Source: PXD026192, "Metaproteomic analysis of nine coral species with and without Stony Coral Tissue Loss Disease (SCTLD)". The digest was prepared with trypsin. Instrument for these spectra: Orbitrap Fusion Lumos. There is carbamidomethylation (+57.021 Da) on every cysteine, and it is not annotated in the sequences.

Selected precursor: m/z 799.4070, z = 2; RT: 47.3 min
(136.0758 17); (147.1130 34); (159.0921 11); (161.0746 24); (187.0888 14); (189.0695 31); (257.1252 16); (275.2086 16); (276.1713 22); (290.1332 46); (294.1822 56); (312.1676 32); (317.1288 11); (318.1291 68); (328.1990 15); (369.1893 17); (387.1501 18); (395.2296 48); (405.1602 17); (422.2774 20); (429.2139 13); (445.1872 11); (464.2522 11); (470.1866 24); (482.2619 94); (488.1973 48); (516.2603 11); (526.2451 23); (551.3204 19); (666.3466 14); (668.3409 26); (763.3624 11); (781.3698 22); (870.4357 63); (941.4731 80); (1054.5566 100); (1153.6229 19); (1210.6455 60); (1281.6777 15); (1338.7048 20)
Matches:
* GMAGAGVLAGFDEFKK [0.99]
Modifications: none | Calculated mass: 1596.7970 Da | Mass error: +1.5 ppm | Intensity explained: 49% | Backbone bonds with an ion: 13 of 15 | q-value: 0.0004 | Measured neutral mass: 1596.799 Da
Annotated peaks: 147.1130: y1; 161.0746: a2; 189.0695: b2; 257.1252: int AGAG; 275.2086: y2; 276.1713: int FK; 317.1288: b4; 422.2774: y3; 445.1872: b6; 526.2451: b7-H2O; 551.3204: y4; 666.3466: y5; 870.4357: y7; 941.4731: y8; 1054.5566: y9; 1153.6229: y10; 1210.6455: y11; 1281.6777: y12; 1338.7048: y13